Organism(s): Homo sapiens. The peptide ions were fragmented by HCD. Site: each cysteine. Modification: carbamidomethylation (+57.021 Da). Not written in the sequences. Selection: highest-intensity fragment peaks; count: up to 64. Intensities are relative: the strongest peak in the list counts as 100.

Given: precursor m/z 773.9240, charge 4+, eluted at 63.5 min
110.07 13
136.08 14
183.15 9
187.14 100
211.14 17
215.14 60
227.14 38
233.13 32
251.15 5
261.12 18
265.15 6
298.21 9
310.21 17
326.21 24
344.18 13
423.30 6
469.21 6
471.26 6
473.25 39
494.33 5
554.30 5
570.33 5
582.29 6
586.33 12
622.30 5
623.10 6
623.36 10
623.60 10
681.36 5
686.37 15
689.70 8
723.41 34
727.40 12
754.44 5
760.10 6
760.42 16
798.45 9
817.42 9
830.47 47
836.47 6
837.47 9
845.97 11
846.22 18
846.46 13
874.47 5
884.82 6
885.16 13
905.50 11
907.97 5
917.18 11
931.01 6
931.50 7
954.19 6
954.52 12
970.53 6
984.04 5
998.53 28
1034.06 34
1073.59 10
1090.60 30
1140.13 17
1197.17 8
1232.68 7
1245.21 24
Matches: {"TLEPYPLVIAGEHN(+0.98)IPWLLHLPGSGRLV": "40%", "GRTLEPYPLVIAGEHNIPWLLHLPGSGR": "40%", "TLEPYPLVIAGEHNIPWLLHLPGSGR(+0.98)LV": "10%"}
Measured neutral mass: 3091.667 Da
Peak assignments (first sequence):
y16++ 905.50
y18++ 998.53
y19++ 1034.06
y19+++ 689.70
y20++ 1090.60
y20+++ 727.40
y21++ 1140.13
y21+++ 760.42
y23++ 1245.21
y23+++ 830.47
y24+++ 884.82
y25+++ 917.18
b2 215.14
b3 344.18
y6-H2O 570.33
a2 187.14
internal-PL-CO 183.15
internal-PL 211.14
internal-PY-CO 233.13
internal-LH 251.15
internal-PY 261.12
internal-PLV 310.21
internal-PYPL 471.26
internal-PLVIA 494.33
H immonium 110.07
Y immonium 136.08
y24+++ iso1 885.16